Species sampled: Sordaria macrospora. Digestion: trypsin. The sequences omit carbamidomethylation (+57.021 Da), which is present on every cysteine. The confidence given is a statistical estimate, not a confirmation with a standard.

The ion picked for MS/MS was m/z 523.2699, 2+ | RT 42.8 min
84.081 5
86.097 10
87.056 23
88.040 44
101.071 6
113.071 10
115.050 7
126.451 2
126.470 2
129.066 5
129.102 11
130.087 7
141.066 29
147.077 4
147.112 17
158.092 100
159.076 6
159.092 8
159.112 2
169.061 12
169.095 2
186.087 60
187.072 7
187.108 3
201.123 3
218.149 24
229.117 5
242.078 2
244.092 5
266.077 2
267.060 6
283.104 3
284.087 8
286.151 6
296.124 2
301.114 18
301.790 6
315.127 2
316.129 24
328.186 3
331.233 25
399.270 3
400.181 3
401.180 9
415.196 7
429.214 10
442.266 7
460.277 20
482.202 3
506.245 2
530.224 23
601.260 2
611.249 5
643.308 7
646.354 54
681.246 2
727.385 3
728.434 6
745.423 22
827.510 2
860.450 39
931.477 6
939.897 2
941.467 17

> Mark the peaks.
84.081  imm. K-NH3
86.097  imm. L/I
87.056  a1
88.040  imm. D
129.102  y1-H2O
130.087  y1-NH3
147.112  y1
158.092  a2
159.076  int. AD-CO
159.092  imm. W
169.061  b2-NH3
186.087  b2
187.072  int. AD
201.123  y2-NH3
218.149  y2
283.104  b3-H2O
284.087  b3-NH3
301.114  b3
316.129  int. WE
331.233  y3
400.181  b4
401.180  int. DVW
415.196  int. VWE
429.214  int. WEI
442.266  y4-H2O
460.277  y4
530.224  int. DVWE
646.354  y5
745.423  y6
860.450  y7

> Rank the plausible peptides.
NADVWEIAK [secure, 99%]

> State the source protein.
Glycolipid 2-alpha-mannosyltransferase (SMACR_04663, A0A8S8ZQE2), residues 122 to 130.

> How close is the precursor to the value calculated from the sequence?
The m/z should be 523.2693 in theory, so the error is +1.2 ppm.

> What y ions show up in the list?
y1, y2, y3, y4, y5, y6 and y7.

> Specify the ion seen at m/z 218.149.
The peak at m/z 218.149 is assigned to y2, which represents the last 2 residues (AK), charge 1+.